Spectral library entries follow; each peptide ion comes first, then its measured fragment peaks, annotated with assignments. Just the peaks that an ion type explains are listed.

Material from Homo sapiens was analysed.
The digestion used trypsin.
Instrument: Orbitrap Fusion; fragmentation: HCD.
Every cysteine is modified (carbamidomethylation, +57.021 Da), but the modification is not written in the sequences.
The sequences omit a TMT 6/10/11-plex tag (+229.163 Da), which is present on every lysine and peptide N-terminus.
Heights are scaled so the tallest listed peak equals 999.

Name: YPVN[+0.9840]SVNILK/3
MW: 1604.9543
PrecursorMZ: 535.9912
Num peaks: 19
136.076 215 imm Y
214.118 64 int VN
230.169 868 tag ion
365.238 97 a1
376.274 969 y1
393.232 489 b1
489.358 999 y2
490.283 58 b2
561.359 71 a3
589.353 220 b3
602.439 135 y3
704.380 297 b4
716.485 228 y4
763.412 76 a5
773.400 241 b5-H2O
791.412 432 b5
862.483 54 a6
890.484 89 b6
1004.520 106 b7
P(correct): 0.99

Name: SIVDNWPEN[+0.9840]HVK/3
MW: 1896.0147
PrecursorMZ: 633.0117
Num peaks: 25
159.091 999 imm W
199.108 60 int PE-CO
225.099 92 int N[+0.9840]H-CO
227.103 52 int PE
230.170 449 tag ion
253.092 49 int N[+0.9840]H
306.704 119 y3^2+
317.202 126 b1
376.275 583 y1
402.291 73 a2
419.734 50 y5-H2O^2+
430.286 226 b2
475.344 393 y2
477.265 83 y6^2+
529.355 180 b3
612.401 371 y3
644.381 618 b4
727.432 171 y4
730.427 102 a5
758.423 614 b5
856.477 67 y5
916.503 150 a6
935.513 50 y6-H2O
944.502 72 b6
953.530 105 y6
P(correct): 0.99

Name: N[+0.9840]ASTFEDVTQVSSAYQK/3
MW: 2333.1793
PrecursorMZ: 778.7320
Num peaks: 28
120.080 328 imm F
136.075 190 imm Y
187.107 99 int VS
230.113 213 int TQ
230.169 375 tag ion
245.076 97 int ED
277.117 62 int FE
345.196 322 b1
376.275 379 y1
392.143 70 int FED
416.233 64 b2
487.305 170 y2-NH3
503.262 69 b3
504.335 307 y2
586.296 89 b4-H2O
604.313 395 b4
649.386 62 y3-H2O
667.395 382 y3
738.432 170 y4
751.381 316 b5
825.467 204 y5
880.422 250 b6
912.497 462 y6
995.450 999 b7
1011.564 151 y7
1094.516 213 b8
1177.561 105 b9-H2O
1195.559 80 b9
P(correct): 0.99

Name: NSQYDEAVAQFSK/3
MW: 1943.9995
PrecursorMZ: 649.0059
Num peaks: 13
120.081 195 imm F
136.075 240 imm Y
230.170 999 tag ion
376.275 524 y1
463.307 601 y2
559.301 385 b3
610.374 479 y3
722.364 282 b4
738.430 294 y4
809.470 211 y5
837.388 413 b5
966.434 486 b6
1037.472 495 b7
P(correct): 0.99

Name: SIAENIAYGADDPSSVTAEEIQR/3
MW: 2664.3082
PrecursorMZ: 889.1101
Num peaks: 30
136.075 435 imm Y
175.119 232 y1
185.092 80 int PS
221.092 76 int YG
230.170 278 tag ion
244.093 70 int EN
292.127 54 int AYG
303.177 79 y2
317.202 64 b1
416.258 93 y3
430.288 138 b2
501.323 170 b3
545.307 112 y4
630.363 299 b4
674.342 107 y5
716.410 62 a5
744.407 999 b5
846.430 388 y7
857.493 331 b6
928.529 457 b7
945.504 93 y8
1032.532 147 y9
1091.586 104 b8
1119.555 120 y10
1199.608 57 y11-NH3
1216.615 526 y11
1331.636 74 y12
1446.655 52 y13
1449.696 72 b12
1574.718 59 y15
P(correct): 0.99